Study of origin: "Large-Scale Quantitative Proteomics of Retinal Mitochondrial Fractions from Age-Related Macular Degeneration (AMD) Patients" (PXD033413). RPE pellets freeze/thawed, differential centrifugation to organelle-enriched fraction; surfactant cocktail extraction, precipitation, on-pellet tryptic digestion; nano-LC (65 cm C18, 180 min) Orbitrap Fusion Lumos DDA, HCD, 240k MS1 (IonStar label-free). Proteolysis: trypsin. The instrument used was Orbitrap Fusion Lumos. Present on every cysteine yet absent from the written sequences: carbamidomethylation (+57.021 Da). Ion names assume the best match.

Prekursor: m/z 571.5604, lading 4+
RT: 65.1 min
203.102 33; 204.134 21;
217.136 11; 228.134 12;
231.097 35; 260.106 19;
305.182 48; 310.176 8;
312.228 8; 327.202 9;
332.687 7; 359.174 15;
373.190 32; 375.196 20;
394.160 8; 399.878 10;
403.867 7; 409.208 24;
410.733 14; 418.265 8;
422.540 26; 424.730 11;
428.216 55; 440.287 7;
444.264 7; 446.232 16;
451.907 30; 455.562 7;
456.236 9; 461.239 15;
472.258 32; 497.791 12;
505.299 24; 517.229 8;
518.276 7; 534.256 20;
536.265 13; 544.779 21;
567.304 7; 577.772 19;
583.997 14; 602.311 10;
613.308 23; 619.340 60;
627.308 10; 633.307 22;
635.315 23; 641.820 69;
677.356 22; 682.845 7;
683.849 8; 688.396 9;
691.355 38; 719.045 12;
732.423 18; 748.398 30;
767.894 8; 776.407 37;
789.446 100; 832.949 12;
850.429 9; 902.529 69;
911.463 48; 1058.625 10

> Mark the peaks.
789.446 (y8), 902.529 (y9), 641.820 (b11 2+), 619.340 (y6), 428.216 (b11 3+), 305.182 (y3), 691.355 (b12 2+), 776.407 (b14 2+), 409.208 (b10 3+), 505.299 (y5), 613.308 (b10 2+), 633.307 (b11-NH3 2+), 544.779 (b9 2+), 204.134 (y2), 534.256 (b4), 732.423 (y7), 461.239 (b12 3+), 583.997 (y17 3+), 536.265 (b9-NH3 2+), 719.045 (y20 3+), 832.949 (b15 2+), 228.134 (int(IN)), 602.311 (y6-NH3), 1058.625 (y11), 327.202 (int(GVLG)), 767.894 (b14-NH3 2+), 418.265 (y4), 517.229 (b4-NH3), 310.176 (y6 2+), 682.845 (b12-NH3 2+), 567.304 (p-NH3 4+)

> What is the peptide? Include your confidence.
- KFEEPRPGFHGVLGINSITGK (confidence 99%)

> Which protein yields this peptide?
Anoctamin-10 (ANO10, Q9NW15), residues 280 to 300.

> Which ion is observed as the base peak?
Ion y8 is the peak at m/z 789.446: the last 8 residues (GINSITGK), charge 1+.

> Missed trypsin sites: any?
1; cleavage was missed after K1.